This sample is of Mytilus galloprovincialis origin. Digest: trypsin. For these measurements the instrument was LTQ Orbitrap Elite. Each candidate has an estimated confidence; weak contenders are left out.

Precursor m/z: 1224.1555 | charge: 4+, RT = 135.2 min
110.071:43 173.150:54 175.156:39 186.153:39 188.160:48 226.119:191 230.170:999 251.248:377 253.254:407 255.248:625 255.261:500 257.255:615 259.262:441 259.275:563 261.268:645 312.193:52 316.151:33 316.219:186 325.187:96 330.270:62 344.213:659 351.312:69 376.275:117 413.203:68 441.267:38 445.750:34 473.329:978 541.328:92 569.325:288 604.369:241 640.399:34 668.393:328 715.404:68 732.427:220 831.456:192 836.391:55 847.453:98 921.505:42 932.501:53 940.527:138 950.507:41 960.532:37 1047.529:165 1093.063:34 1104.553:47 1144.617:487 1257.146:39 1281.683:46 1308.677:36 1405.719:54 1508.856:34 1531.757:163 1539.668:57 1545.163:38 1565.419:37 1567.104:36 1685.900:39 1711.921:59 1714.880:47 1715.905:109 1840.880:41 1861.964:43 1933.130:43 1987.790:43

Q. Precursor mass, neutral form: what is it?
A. It comes to 4892.593 Da, via (m/z − 1.00728) × 4.

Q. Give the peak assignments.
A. 110.071 = imm H, 230.170 = tag ion, 312.193 = internal-PLT, 316.151 = internal-SLD, 316.219 = a1, 325.187 = internal-PQV, 344.213 = b1, 376.275 = y1, 413.203 = internal-PSLD, 441.267 = b2, 473.329 = y2, 541.328 = a3, 569.325 = b3, 604.369 = y3, 640.399 = a4, 668.393 = b4, 715.404 = y4-NH3, 732.427 = y4, 831.456 = b5, 847.453 = y5, 932.501 = b6, 940.527 = internal-PDQLEK(+229.16), 960.532 = y6, 1047.529 = b7, 1104.553 = b8, 1144.617 = y8, 1531.757 = b12

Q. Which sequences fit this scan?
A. (+229.16)-NPQVYTN(+0.98)GLQADVHDK(+229.16)PDQLEK(+229.16)PLTMQPSLDQMPK(+229.16) 99%

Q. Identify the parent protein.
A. Vitellogenin (MGAL_10B083961, A0A8B6F3S5), residues 311 to 345.

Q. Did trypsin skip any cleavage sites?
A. Missed cleavages: none.

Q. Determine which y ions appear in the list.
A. y1, y2, y3, y4, y5, y6 and y8.

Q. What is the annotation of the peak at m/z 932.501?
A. The identity of the m/z 932.501 peak is b6: the first 6 residues (NPQVYT), charge 1+.